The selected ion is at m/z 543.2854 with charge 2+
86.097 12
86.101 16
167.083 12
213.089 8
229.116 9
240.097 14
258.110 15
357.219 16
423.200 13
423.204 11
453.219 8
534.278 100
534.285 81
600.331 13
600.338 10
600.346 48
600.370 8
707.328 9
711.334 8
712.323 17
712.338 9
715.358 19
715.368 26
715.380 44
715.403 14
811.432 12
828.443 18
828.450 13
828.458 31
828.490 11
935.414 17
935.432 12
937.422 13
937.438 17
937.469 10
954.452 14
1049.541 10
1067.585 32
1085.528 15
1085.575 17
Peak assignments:
86.097 imm(L/I)
229.116 int. LD
240.097 b2-H2O
258.110 b2
357.219 y3
534.278 parent-H2O^2
600.346 y5
711.334 b6-H2O
712.323 b6-NH3
715.368 y6
811.432 y7-NH3
828.458 y7
937.438 b8-NH3
954.452 b8
Leading candidate: QELDSRPQL, probability 98%
Modified residues: none
Formula: C45H76N14O17
Calculated monoisotopic mass: 1084.5513 Da
Matched intensity: 43%
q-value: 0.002
Protein's organism: Homo sapiens

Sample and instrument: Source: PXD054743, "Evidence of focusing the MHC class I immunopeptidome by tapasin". Source organism: Homo sapiens. The study asks whether the peptide-editing chaperone tapasin focuses the MHC class I peptide repertoire toward high-affinity ligands. MHC class I peptides were eluted from 721.220 cells engineered to express tapasin and one of three closely related allomorphs: HLA-B*44:02 (tapasin dependent), HLA-B*44:05 (tapasin independent) or HLA-B*44:05 W147A (tapasin dependent). The peptides of each line were fractionated into pools and analysed by mass spectrometry. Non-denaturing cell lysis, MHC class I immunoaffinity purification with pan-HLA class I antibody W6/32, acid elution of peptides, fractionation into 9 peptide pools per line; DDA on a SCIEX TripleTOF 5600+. No enzymatic digestion preceded the measurement of these peptides. The peptides were measured on TripleTOF 5600.